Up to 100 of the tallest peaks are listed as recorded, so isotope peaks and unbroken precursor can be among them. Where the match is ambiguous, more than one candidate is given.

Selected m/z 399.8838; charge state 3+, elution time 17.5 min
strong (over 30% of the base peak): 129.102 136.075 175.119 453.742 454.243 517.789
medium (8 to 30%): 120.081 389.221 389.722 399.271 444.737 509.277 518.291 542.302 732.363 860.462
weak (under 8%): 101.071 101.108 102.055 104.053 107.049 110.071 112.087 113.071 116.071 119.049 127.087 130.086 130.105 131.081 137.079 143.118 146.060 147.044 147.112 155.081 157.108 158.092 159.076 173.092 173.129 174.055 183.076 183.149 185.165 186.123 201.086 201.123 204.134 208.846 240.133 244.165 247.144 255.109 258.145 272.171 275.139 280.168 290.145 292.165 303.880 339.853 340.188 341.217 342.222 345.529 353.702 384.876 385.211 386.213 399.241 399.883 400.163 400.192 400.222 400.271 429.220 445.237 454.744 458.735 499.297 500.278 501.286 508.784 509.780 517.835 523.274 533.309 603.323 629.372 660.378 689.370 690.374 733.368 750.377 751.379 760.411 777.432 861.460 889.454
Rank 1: YKEAFLRDR
Match probability: 99%
Chemical formula: C54H84N16O15; Monoisotopic mass: 1196.6302 Da; Intensity explained: 66%; From protein: Nebulin-related-anchoring protein (NRAP, Q86VF7); Location: 1551-1559; Protein's organism: Homo sapiens; Stretches of unproven order: L6-R7
Peak labels: y7 2+ 453.742; Y immonium 136.075; y8 2+ 517.789; y7 2+ isotope 454.243; y1 175.119; y6 2+ 389.221; y8 2+ isotope 518.291; y7-H2O 2+ 444.737; F immonium 120.081; y4-NH3 542.302; y6 2+ isotope 389.722; y8-NH3 2+ 509.277; y7-H2O 2+ isotope 445.237; y3-NH3 429.220; Y immonium isotope 137.079; y5-NH3 689.370; y6-NH3 760.411; precursor 3+ 399.883; internal EA-CO 173.092; R-NH3 immonium 112.087; y5 2+ 353.702; internal KE-H2O 240.133; y2 290.145; E immonium 102.055; y7-NH3 889.454; y8-H2O 2+ 508.784; y8 3+ 345.529; internal KE 258.145; y1-NH3 158.092; b2 292.165; internal EA 201.086; y7 2+ 2nd isotope 454.744; y5-NH3 isotope 690.374; internal EA-H2O 183.076; b2-NH3 275.139; y8-NH3 2+ isotope 509.780; K immonium 101.108; y1-H2O 157.108; y6 777.432; y4 2+ 280.168

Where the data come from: The sample was taken from Homo sapiens. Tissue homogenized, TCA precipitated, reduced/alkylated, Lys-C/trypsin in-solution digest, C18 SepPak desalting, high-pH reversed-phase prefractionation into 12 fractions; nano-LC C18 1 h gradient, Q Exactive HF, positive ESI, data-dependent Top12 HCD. Recorded for this sample: material: right atrium biopsy; clinical group: mitral valve regurgitation; fraction: 12. Protein cleavage by trypsin. Fragmentation used: HCD.